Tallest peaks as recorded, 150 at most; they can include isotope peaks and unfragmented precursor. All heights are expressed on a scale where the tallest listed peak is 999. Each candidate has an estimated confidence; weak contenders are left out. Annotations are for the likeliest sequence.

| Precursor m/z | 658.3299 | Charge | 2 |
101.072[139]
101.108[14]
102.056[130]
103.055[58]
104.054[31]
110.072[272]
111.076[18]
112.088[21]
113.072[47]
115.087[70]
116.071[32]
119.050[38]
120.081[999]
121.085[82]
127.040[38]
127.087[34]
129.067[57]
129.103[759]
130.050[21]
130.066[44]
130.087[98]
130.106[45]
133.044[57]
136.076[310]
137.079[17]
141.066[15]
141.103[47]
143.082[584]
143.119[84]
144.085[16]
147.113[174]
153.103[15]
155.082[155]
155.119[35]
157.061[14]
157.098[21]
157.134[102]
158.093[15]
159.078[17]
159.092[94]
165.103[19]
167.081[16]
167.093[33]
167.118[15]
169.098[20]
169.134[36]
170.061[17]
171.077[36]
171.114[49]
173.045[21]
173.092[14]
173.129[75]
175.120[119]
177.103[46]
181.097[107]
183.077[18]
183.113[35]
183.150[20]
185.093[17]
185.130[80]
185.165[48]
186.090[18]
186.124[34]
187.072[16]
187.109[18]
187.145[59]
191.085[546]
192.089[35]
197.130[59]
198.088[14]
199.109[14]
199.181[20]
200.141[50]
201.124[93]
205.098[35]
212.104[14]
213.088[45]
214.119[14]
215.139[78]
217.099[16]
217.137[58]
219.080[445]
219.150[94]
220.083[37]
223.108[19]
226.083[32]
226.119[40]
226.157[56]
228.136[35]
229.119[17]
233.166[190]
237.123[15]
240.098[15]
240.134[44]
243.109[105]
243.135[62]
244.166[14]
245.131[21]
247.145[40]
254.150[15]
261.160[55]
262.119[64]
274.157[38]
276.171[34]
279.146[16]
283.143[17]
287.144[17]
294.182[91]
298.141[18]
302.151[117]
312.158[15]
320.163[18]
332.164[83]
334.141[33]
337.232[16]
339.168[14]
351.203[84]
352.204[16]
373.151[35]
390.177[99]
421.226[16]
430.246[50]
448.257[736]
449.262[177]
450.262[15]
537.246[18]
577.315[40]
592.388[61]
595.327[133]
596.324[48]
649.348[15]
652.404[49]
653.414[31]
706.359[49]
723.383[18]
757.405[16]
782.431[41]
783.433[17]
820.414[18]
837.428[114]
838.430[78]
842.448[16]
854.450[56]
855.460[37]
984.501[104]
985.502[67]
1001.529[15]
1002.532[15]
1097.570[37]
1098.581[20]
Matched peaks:
mz,ion
147.113,y1
294.182,y2
351.203,y3
448.257,y4
595.327,y5
723.383,y6
837.428,y7
984.501,y8
219.080,b2
332.164,b3
129.103,y1-H2O
130.087,y1-NH3
276.171,y2-H2O
430.246,y4-H2O
706.359,y6-NH3
191.085,a2
302.151,internal FPG
390.177,internal FNQ
537.246,internal FNQF
101.072,imm. Q
101.108,imm. K
104.054,imm. M
120.081,imm. F
121.085,imm. F 13C
192.089,a2 13C
220.083,b2 13C
352.204,y3 13C
449.262,y4 13C
450.262,y4 13C2
838.430,y7 13C
985.502,y8 13C
Call: SMLFNQFPGFK
Conf.: 99%
Molecular formula: C63H90N14O15S
Error: +1.6 ppm
Matched intensity: 49%
Cleavages seen: 9 of 10
Measured neutral mass: 1314.645 Da

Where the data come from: Organism of origin: Homo sapiens. Sample conditions: material: peripheral blood mononuclear cells; treatment: inflammatory stimulation; extract: nuclear proteins; method: Q Exactive LC-MS/MS. Which fragmentation method? HCD.